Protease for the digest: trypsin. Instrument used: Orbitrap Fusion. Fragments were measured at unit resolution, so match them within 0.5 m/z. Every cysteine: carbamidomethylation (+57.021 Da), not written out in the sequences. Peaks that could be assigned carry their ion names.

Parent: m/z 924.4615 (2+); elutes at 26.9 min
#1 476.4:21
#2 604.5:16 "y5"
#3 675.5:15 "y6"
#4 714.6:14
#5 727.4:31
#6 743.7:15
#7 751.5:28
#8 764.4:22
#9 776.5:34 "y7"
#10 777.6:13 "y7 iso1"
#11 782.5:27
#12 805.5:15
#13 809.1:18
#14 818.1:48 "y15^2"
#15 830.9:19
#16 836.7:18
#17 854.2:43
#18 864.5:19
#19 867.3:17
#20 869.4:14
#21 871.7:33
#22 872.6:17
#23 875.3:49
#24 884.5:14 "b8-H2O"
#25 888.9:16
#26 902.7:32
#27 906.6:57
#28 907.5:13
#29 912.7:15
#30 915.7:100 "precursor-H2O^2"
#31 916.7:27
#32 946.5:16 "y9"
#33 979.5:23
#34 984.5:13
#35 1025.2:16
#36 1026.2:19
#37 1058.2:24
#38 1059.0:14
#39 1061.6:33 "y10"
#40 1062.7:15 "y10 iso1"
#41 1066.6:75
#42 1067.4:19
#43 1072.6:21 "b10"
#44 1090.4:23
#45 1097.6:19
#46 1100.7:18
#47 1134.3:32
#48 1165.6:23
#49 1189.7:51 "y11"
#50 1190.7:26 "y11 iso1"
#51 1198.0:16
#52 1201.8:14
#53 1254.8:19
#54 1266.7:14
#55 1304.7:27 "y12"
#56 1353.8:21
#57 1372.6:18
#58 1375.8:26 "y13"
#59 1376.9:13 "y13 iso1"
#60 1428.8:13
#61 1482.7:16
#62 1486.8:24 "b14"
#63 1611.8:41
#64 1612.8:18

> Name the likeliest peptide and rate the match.
NVMQADKDAVTALENTK, probability 99%

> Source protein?
Peptidoglycan DD-metalloendopeptidase family protein (B2M23_00220, A0AAC9QQD0), residues 141 to 157; the same sequence is also encoded elsewhere (other genes: 1).

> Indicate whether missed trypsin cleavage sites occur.
The sequence shows 1: after K7.

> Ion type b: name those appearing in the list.
b10 and b14.